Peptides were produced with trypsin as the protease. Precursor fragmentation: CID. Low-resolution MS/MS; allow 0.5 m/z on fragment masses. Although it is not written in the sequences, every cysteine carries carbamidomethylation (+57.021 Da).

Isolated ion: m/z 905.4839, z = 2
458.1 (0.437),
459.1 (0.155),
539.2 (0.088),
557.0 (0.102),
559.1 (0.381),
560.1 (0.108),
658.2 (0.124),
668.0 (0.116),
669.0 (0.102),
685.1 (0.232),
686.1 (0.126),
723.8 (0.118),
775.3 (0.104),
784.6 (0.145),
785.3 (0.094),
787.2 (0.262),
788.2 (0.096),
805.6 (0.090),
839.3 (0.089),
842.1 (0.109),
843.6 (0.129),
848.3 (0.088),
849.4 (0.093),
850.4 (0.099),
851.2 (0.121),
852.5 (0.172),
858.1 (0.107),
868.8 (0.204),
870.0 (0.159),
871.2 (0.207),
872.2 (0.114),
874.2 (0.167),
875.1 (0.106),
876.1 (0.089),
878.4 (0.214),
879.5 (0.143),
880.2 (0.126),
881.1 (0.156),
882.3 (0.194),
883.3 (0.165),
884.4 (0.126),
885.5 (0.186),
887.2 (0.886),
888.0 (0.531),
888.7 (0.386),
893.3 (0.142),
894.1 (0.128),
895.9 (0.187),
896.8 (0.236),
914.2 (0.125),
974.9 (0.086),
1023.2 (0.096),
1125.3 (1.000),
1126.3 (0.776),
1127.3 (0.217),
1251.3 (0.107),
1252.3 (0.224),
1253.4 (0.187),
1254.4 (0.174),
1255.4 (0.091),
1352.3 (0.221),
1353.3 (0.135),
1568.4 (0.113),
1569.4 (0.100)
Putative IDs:
* LQGEEQPQLEVTPITK (secure, 99%)
Molecular formula: C79H132N20O28; Order not shown by the fragments: L1-Q2, G3-E5, P7-L9, P13-K16
Labelled peaks:
458.1 (0.437) = y4,
459.1 (0.155) = y4 isotope,
539.2 (0.088) = ?,
557.0 (0.102) = b5,
559.1 (0.381) = y5,
560.1 (0.108) = y5 isotope,
658.2 (0.124) = y6,
668.0 (0.116) = b6-17,
669.0 (0.102) = ?,
685.1 (0.232) = b6,
686.1 (0.126) = b6 isotope,
723.8 (0.118) = ?,
775.3 (0.104) = ?,
784.6 (0.145) = y14^2+,
785.3 (0.094) = ?,
787.2 (0.262) = y7,
788.2 (0.096) = y7 isotope,
805.6 (0.090) = ?,
839.3 (0.089) = ?,
842.1 (0.109) = ?,
843.6 (0.129) = ?,
848.3 (0.088) = ?,
849.4 (0.093) = ?,
850.4 (0.099) = ?,
851.2 (0.121) = ?,
852.5 (0.172) = ?,
858.1 (0.107) = ?,
868.8 (0.204) = ?,
870.0 (0.159) = ?,
871.2 (0.207) = ?,
872.2 (0.114) = ?,
874.2 (0.167) = ?,
875.1 (0.106) = ?,
876.1 (0.089) = ?,
878.4 (0.214) = ?,
879.5 (0.143) = ?,
880.2 (0.126) = ?,
881.1 (0.156) = ?,
882.3 (0.194) = y8-18 or a8,
883.3 (0.165) = ?,
884.4 (0.126) = ?,
885.5 (0.186) = ?,
887.2 (0.886) = ?,
888.0 (0.531) = ?,
888.7 (0.386) = ?,
893.3 (0.142) = ?,
894.1 (0.128) = ?,
895.9 (0.187) = ?,
896.8 (0.236) = ?,
914.2 (0.125) = ?,
974.9 (0.086) = ?,
1023.2 (0.096) = b9,
1125.3 (1.000) = y10,
1126.3 (0.776) = y10 isotope,
1127.3 (0.217) = ?,
1251.3 (0.107) = b11,
1252.3 (0.224) = ?,
1253.4 (0.187) = ?,
1254.4 (0.174) = ?,
1255.4 (0.091) = ?,
1352.3 (0.221) = b12,
1353.3 (0.135) = b12 isotope,
1568.4 (0.113) = ?,
1569.4 (0.100) = ?